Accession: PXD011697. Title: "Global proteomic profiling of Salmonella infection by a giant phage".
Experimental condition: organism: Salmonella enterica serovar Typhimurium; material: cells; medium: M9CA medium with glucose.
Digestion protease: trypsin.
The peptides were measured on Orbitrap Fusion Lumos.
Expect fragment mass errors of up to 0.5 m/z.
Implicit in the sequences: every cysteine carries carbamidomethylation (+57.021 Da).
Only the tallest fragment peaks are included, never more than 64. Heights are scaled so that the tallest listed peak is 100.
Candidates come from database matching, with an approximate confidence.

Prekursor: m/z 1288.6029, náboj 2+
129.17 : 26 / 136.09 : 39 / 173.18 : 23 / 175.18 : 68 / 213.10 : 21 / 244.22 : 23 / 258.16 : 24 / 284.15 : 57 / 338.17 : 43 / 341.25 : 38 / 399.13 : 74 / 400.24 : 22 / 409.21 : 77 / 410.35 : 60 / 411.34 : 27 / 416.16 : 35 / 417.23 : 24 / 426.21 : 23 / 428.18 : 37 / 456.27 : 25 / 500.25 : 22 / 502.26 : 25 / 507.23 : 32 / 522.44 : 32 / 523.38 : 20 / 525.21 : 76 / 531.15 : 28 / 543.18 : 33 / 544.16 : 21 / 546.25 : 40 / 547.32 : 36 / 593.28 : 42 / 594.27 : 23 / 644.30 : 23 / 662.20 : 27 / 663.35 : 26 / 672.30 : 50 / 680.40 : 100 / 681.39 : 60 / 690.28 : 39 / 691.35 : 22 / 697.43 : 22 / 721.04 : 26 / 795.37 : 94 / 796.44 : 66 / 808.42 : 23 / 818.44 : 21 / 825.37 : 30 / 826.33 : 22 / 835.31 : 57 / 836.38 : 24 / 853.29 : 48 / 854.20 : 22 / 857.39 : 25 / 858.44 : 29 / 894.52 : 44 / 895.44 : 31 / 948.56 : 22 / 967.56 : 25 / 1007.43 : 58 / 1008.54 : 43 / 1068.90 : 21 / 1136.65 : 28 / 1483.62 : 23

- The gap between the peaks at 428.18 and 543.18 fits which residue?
  A difference of 115.00 is observed; it matches aspartate (D), residue mass 115.03.

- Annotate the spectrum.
  175.18 = y1, 338.17 = y2, 409.21 = y3, 522.44 = y4, 593.28 = y5, 680.40 = y6, 795.37 = y7, 894.52 = y8, 1007.43 = y9, 1136.65 = y10, 428.18 = b5, 543.18 = b6, 690.28 = b7, 853.29 = b8, 697.43 = y12-H2O++, 525.21 = b6-H2O, 672.30 = b7-H2O, 835.31 = b8-H2O, 662.20 = a7, 825.37 = a8, 136.09 = immonium Y, 691.35 = b7 isotope, 836.38 = b8-H2O isotope, 854.20 = b8 isotope, 895.44 = y8 isotope, 1008.54 = y9 isotope

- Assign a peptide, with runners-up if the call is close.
  SGPGEDFYLQAM[Oxidation]QELVDSALAYR - 95%

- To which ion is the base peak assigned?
  m/z: 680.40 | Ion: y6 | Description: the last 6 residues (SALAYR), charge 1+

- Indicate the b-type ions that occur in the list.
  b5, b6, b7 and b8.

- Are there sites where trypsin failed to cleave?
  Missed sites: 0.

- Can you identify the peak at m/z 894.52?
  Ion y8 is the peak at m/z 894.52: the last 8 residues (VDSALAYR), charge 1+.